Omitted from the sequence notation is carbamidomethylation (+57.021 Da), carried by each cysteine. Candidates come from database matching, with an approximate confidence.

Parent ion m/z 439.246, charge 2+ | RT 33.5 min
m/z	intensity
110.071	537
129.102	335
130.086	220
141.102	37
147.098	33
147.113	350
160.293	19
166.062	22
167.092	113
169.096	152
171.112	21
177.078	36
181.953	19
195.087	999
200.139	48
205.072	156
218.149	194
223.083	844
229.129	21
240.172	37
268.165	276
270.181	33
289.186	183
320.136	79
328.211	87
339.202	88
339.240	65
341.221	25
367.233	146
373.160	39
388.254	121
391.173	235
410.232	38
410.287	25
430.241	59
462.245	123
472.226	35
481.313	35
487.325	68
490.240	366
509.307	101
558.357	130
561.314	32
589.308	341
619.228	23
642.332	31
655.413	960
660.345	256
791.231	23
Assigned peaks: y1 +K = 147.11 | y2 +A = 218.15 | y3 +A = 289.19 | y4 +V = 388.25 | y5 +V = 487.33 | y6 +A = 558.36 | y7 +P = 655.41 | y7 2+ = 328.21 | b2 +[+27.9949]-GH = 223.08 | b3 +P = 320.14 | b4 +A = 391.17 | b5 +V = 490.24 | b6 +V = 589.31 | b7 +A = 660.35 | y1-H2O = 129.10 | y1-NH3 = 130.09 | y2-H2O = 200.14 | b2-H2O = 205.07 | b4-H2O = 373.16 | b5-H2O = 472.23 | b7-H2O = 642.33 | a2 = 195.09 | a5 = 462.25 | a6 = 561.31 | parent-H2O 2+ = 430.24 | int. PA-CO = 141.10 | int. PA = 169.10 | int. AV = 171.11 | int. PAV = 268.17 | int. AVV = 270.18 | int. PAVV = 367.23 | int. PAVVAA = 509.31 | imm H = 110.07
Peptide candidates:
* [+27.9949]-GHPAVVAAK [0.90]
Theoretical neutral mass: 876.4818 Da | Share of listed intensity explained: 92% | Bond coverage: 7 of 8 | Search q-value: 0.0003 | Protein's organism: Saccharomyces cerevisiae | Order taken from the database: G1-H2

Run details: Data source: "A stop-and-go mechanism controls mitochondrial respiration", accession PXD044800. This sample is of Saccharomyces cerevisiae origin. Recorded for this sample: material: mitochondria. The proteins were cleaved with trypsin. The spectra were recorded on Orbitrap Exploris 480.